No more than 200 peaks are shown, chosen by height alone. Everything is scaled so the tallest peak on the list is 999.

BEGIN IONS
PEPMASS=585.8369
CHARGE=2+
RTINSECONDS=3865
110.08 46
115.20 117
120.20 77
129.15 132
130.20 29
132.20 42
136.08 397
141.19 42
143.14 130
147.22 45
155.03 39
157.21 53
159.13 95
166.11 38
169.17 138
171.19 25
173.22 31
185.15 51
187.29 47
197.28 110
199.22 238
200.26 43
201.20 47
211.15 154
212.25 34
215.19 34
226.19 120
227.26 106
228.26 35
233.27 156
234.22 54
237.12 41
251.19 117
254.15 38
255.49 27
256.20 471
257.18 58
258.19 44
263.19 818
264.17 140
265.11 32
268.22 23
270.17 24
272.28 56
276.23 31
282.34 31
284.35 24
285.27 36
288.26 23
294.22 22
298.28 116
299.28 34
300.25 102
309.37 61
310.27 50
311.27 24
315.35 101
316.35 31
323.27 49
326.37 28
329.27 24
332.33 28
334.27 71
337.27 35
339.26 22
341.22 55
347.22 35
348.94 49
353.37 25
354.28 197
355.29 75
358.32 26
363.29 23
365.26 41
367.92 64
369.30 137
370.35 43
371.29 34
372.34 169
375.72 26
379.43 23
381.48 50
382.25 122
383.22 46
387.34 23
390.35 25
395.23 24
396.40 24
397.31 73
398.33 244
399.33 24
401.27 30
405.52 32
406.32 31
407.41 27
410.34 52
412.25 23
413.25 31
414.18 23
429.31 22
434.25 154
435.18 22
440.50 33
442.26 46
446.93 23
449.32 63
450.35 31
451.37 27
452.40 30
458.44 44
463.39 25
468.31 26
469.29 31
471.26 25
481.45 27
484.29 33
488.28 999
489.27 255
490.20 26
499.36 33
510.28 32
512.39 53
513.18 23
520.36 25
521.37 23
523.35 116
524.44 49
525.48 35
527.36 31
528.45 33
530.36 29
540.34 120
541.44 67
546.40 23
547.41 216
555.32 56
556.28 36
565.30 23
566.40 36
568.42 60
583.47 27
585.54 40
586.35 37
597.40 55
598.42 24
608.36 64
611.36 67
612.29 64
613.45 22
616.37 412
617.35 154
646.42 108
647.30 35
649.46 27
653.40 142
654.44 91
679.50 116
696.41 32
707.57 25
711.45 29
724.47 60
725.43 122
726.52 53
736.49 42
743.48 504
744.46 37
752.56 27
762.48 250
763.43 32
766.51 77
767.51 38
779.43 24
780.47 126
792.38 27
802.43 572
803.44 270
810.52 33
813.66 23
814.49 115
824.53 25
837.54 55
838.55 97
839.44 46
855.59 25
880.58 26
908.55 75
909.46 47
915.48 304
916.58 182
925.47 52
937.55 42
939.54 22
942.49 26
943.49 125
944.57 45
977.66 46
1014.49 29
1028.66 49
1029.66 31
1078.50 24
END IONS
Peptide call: AAILWKPGAPF, 0.99
Modifications: none; Molecular formula: C59H87N13O12; Calculated monoisotopic mass: 1169.6597 Da; Error: -0.4 ppm; Cleavages seen: 9 of 10; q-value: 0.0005; Protein match: Alcohol dehydrogenase 6 (ADH6, P28332); Taxon: Homo sapiens; Precursor neutral mass: 1169.659 Da
Fragment assignments:
mz,ion
166.11,y1
263.19,y2
334.27,y3
488.28,y5
616.37,y6
802.43,y7
915.48,y8
1028.66,y9
143.14,b2
256.20,b3
369.30,b4
555.32,b5
780.47,b7
837.54,b8
908.55,b9
762.48,b7-H2O
115.20,a2
120.20,immonium F
159.13,immonium W
370.35,b4 isotope
489.27,y5 isotope
617.35,y6 isotope
803.44,y7 isotope
909.46,b9 isotope
916.58,y8 isotope
1029.66,y9 isotope

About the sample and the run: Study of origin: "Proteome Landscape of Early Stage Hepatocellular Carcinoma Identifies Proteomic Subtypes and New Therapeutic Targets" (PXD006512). Species: Homo sapiens. Digestion of the proteins employed trypsin. The instrument in this experiment was Orbitrap Fusion; ions were fragmented by HCD. Expect fragment mass errors of up to 0.5 m/z.